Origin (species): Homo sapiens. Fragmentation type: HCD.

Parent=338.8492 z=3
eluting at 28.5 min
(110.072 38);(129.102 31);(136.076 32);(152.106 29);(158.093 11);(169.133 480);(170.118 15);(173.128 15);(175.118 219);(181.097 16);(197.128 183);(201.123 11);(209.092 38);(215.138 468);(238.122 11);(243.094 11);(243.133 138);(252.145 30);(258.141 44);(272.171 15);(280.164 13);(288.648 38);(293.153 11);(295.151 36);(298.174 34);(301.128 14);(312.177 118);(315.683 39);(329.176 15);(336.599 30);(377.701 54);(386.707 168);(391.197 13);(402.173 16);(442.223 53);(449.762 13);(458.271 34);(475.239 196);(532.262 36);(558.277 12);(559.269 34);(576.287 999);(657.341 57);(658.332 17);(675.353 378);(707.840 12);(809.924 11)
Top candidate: LEPVTYHR 99%
Modified residues: none
Chemical formula: C46H71N13O13
Mass error: -3.6 ppm
From protein: Rho-related GTP-binding protein RhoD (RHOD, O00212)
Location: 148-155
Taxon: Homo sapiens
Measured neutral mass: 1013.526 Da
Marked peaks: 175.118 -> y1, 312.177 -> y2, 475.239 -> y3, 238.122 -> y3++, 576.287 -> y4, 288.648 -> y4++, 675.353 -> y5, 386.707 -> y6++, 258.141 -> y6+++, 243.133 -> b2, 158.093 -> y1-NH3, 295.151 -> y2-NH3, 558.277 -> y4-H2O, 657.341 -> y5-H2O, 658.332 -> y5-NH3, 329.176 -> y5-H2O++, 377.701 -> y6-H2O++, 442.223 -> y7-H2O++, 215.138 -> a2, 169.133 -> PV-CO internal, 173.128 -> VT-CO internal, 197.128 -> PV internal, 201.123 -> VT internal, 280.164 -> PVT-H2O internal, 298.174 -> PVT internal, 301.128 -> YH internal, 402.173 -> TYH internal, 110.072 -> immonium H, 136.076 -> immonium Y